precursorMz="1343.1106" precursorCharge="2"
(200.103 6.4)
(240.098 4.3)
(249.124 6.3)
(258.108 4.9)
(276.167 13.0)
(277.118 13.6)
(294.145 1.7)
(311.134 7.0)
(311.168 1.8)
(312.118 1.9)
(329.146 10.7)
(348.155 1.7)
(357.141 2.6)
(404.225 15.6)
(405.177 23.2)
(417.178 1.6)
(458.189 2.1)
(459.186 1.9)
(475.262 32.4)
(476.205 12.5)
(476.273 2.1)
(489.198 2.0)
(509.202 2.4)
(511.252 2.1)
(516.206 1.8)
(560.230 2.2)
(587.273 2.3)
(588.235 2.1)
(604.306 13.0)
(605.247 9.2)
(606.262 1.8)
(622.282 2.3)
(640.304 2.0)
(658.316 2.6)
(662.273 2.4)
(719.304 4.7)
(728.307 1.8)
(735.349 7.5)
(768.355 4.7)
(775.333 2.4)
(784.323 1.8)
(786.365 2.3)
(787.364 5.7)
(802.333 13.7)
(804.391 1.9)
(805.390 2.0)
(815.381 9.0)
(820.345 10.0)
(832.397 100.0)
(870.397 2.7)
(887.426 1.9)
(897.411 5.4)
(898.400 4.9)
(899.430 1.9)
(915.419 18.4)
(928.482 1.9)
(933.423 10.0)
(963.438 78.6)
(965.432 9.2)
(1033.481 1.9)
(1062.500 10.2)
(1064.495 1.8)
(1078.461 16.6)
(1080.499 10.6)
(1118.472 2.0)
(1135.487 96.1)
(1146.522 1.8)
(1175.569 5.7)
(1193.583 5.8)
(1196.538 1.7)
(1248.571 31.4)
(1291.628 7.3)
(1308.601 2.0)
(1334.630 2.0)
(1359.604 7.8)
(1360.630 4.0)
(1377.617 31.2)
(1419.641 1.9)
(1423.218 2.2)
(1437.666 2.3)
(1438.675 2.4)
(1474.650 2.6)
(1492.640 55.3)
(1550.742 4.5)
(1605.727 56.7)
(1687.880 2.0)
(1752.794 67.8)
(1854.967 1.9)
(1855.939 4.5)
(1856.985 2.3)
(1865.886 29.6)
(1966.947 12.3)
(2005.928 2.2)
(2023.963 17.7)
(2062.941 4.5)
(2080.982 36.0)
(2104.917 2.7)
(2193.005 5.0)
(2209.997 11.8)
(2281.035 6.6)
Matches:
  FEQAEGGTLFLDEIGDMPMEAQTR - very strong, 99%
Molecular formula: C115H177N29O41S2
Precursor error: -1.2 ppm
Share of listed intensity explained: 89%
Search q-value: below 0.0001
Neutral mass: 2684.207 Da
Annotated peaks: 200.103 [internal QA]; 240.098 [internal EQ-H2O]; 249.124 [a2+]; 258.108 [internal EQ]; 276.167 [y2+]; 277.118 [b2+]; 311.134 [internal EQA-H2O]; 329.146 [internal EQA]; 404.225 [y3+]; 405.177 [b3+]; 417.178 [internal IGDM]; 458.189 [internal EQAE]; 459.186 [b4-NH3+]; 475.262 [y4+]; 476.205 [b4+]; 587.273 [y5-NH3+]; 588.235 [b5-NH3+]; 604.306 [y5+]; 605.247 [b5+]; 662.273 [b6+]; 719.304 [b7+]; 735.349 [y6+]; 802.333 [b8-H2O+]; 815.381 [y7-NH3+]; 820.345 [b8+]; 832.397 [y7+]; 915.419 [b9-H2O+]; 933.423 [b9+]; 963.438 [y8+]; 1062.500 [b10-H2O+]; 1078.461 [y9+]; 1080.499 [b10+]; 1118.472 [y10-NH3+]; 1135.487 [y10+]; 1175.569 [b11-H2O+]; 1193.583 [b11+]; 1196.538 [y22-NH3++]; 1248.571 [y11+]; 1308.601 [b12+]; 1359.604 [y12-H2O+]; 1377.617 [y12+]; 1419.641 [b13-H2O+]; 1437.666 [b13+]; 1438.675 [b13+ iso1]; 1474.650 [y13-H2O+]; 1492.640 [y13+]; 1550.742 [b14+]; 1605.727 [y14+]; 1752.794 [y15+]; 1865.886 [y16+]; 1966.947 [y17+]; 2005.928 [y18-H2O+]; 2023.963 [y18+]; 2062.941 [y19-H2O+]; 2080.982 [y19+]; 2193.005 [y20-NH3+]; 2209.997 [y20+]; 2281.035 [y21+]

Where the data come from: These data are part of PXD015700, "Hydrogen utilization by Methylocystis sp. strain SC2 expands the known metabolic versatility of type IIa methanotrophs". The sample under study is from Methylocystis hydrogenophila. Recorded for this sample: strain: SC2; material: cells. Enzymatic digestion was performed using trypsin. Data acquired on Q Exactive.